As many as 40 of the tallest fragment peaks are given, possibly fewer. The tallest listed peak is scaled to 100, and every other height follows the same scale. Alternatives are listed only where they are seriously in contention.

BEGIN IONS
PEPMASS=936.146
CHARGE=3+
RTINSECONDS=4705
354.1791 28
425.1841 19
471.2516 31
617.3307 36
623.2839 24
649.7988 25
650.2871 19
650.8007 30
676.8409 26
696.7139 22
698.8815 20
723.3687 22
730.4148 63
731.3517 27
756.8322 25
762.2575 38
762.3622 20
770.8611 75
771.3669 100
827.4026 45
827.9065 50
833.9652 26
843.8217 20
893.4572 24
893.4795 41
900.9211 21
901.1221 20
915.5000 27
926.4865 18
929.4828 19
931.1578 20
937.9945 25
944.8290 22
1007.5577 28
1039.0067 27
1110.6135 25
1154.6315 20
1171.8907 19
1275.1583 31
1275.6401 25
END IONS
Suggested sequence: [Carbamidomethyl]-VTNVGDGTTHSTALELFLYLNEVAGK [35%]
Interpreted peaks: 617.3307 -> y6 | 730.4148 -> y7 | 893.4795 -> y8 | 1275.1583 -> y24^2 | 471.2516 -> b4 | 649.7988 -> b13^2 | 770.8611 -> b15^2 | 827.4026 -> b16^2 | 900.9211 -> b17^2 | 1039.0067 -> b19^2 | 354.1791 -> b3-H2O | 762.3622 -> b15-NH3^2 | 771.3669 -> b15^2 isotope | 827.9065 -> b16^2 isotope

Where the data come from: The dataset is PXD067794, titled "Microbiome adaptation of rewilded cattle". This sample is of Bos taurus origin. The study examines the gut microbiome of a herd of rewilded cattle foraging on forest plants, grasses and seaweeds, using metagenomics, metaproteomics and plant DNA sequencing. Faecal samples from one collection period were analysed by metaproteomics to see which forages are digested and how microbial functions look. Recorded for this sample: material: feces; setting: rewilded free-ranging herd, forest and coastal foraging; extract: microbial cell protein, in-gel tryptic digest. The sample was digested using trypsin. Spectrometer: timsTOF Pro.